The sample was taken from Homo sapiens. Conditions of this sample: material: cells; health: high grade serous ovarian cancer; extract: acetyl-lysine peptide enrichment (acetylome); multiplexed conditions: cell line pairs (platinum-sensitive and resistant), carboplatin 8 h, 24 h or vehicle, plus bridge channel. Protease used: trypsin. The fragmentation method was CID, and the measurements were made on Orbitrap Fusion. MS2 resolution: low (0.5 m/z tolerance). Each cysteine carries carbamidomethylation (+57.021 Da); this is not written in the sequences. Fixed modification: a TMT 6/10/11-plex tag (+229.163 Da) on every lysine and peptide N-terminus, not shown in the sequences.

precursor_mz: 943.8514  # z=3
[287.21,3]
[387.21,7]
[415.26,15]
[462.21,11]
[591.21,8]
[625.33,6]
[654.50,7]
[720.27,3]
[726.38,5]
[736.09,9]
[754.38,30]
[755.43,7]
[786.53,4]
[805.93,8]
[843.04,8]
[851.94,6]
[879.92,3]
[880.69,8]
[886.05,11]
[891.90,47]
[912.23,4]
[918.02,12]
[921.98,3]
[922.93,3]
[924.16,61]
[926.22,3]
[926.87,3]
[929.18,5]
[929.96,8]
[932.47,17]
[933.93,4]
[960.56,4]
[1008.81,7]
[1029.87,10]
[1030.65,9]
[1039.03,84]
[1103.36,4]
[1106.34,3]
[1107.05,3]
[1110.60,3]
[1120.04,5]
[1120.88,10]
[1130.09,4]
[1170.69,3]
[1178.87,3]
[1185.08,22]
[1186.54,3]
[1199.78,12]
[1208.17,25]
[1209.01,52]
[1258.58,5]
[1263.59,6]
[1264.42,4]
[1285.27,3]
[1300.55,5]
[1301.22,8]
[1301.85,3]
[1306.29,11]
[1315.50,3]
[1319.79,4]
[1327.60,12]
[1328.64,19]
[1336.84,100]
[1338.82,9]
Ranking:
1. GQPLEPKVYTMGPPREELSSR [99%]
PTMs: only the fixed ones | Formula: C119[13C]8H207N31[15N]2O37S | Monoisotopic mass: 2828.5260 Da | Precursor mass error: +2.2 ppm | Intensity explained: 39% | Bonds covered: 12 of 20 | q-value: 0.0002 | Neutral mass: 2828.532 Da
Peak assignments: 462.21 y4 | 591.21 y5 | 720.27 y6 | 1258.58 y11 | 1039.03 y16++ | 1103.36 y17++ | 1208.17 y19++ | 805.93 y19+++ | 287.21 b1 | 415.26 b2 | 625.33 b4 | 754.38 b5 | 786.53 b10++ | 851.94 b11++ | 880.69 b12++ | 929.18 b13++ | 1120.04 b16++ | 1185.08 b17++ | 1328.64 b20++ | 886.05 b20+++ | 387.21 a2 | 736.09 b9++ or y17+++ | 755.43 b5 isotope